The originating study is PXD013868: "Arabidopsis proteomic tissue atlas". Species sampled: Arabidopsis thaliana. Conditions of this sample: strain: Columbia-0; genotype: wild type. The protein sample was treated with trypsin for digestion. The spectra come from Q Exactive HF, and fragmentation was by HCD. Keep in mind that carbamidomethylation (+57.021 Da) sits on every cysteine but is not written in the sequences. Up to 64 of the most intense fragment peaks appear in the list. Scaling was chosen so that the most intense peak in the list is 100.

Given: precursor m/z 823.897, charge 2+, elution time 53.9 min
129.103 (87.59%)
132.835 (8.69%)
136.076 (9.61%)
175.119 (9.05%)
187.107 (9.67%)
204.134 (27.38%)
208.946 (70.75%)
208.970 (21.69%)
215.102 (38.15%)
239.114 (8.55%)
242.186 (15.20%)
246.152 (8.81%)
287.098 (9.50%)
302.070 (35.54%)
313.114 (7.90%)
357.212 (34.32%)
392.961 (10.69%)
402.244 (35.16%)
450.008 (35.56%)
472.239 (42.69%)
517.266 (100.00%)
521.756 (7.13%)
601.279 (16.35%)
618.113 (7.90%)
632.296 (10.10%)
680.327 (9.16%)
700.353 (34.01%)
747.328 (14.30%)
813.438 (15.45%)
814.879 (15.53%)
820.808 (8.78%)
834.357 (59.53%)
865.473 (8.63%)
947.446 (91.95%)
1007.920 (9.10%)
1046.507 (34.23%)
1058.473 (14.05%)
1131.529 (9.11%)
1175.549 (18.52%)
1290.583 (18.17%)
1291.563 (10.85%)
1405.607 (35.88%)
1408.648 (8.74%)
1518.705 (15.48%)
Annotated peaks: y1 at 175.119 | b2 at 242.186 | b3 at 357.212 | y3 at 402.244 | b4 at 472.239 | y4 at 517.266 | b5 at 601.279 | y5 at 632.296 | b6 at 700.353 | y6 at 747.328 | b7 at 813.438 | parent-H2O++ at 814.879 | y7 at 834.357 | y8 at 947.446 | y9 at 1046.507 | y10 at 1175.549 | y11 at 1290.583 | y12 at 1405.607 | y13 at 1518.705
Peptide candidates:
1. KLDDEVLSDDDQVR - 99%
Formula: C67H111N19O29 | Explained intensity: 56% | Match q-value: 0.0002 | Neutral mass: 1645.779 Da | Residues the ladder does not order: Q12-V13